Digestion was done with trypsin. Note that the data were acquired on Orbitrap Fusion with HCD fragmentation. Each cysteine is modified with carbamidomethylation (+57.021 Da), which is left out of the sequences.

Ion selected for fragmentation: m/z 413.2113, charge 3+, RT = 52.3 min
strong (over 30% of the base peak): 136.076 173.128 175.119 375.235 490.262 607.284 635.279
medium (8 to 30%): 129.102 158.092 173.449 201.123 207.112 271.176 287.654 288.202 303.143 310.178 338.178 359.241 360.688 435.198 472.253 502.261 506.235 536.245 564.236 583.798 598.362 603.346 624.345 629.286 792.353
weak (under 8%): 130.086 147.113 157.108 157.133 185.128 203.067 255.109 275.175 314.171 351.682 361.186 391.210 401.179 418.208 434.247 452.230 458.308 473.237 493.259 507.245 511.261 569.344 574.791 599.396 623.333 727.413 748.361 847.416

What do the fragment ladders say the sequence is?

A neutral mass of 1236.612 Da follows from the precursor at m/z 413.2113 with charge 3+.

Reading from the C-terminal end, the y series starts at water plus a proton (19.018):
y1 175.119: +156.101 = R
y2 288.202: +113.083 = L/I
y3 375.235: +87.033 = S
y4 490.262: +115.027 = D
y5 603.346: +113.084 = L/I
y7 847.416: +244.070 = a gap that fits D + E, or M(+15.99) + P (order open)
Spacing between the final y ion and MH+: 390.20 = an unresolved gap

b series | from N-terminus | start H+ (1.007):
b? 391.210: +390.203 = an unresolved gap
b? 506.235: +115.025 = D
b? 635.279: +129.044 = E
b? 748.361: +113.082 = L/I

These singly charged ions give only part of the sequence: [gap 390.203]DELDSLR. Each L may be isoleucine.

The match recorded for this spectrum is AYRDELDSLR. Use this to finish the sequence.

390.203 = AYR (calculated 390.202)
Total: 1236.610 Da calculated, 1236.612 Da from the precursor.

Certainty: confident
Peak labels:
| m/z | ion |
|---|---|
| 136.076 | imm. Y |
| 157.108 | y1-H2O |
| 158.092 | y1-NH3 |
| 173.128 | internal SL-CO |
| 175.119 | y1 |
| 201.123 | internal SL |
| 203.067 | internal DS |
| 207.112 | a2 |
| 271.176 | y2-NH3 |
| 288.202 | y2 |
| 375.235 | y3 |
| 391.210 | b3 |
| 401.179 | internal RDE |
| 435.198 | internal YRD |
| 472.253 | y4-H2O |
| 473.237 | y4-NH3 |
| 490.262 | y4 |
| 493.259 | y8-H2O++ |
| 502.261 | y8++ |
| 506.235 | b4 |
| 574.791 | y9-H2O++ |
| 583.798 | y9++ |
| 603.346 | y5 |
| 607.284 | a5 |
| 635.279 | b5 |
| 748.361 | b6 |
| 847.416 | y7 |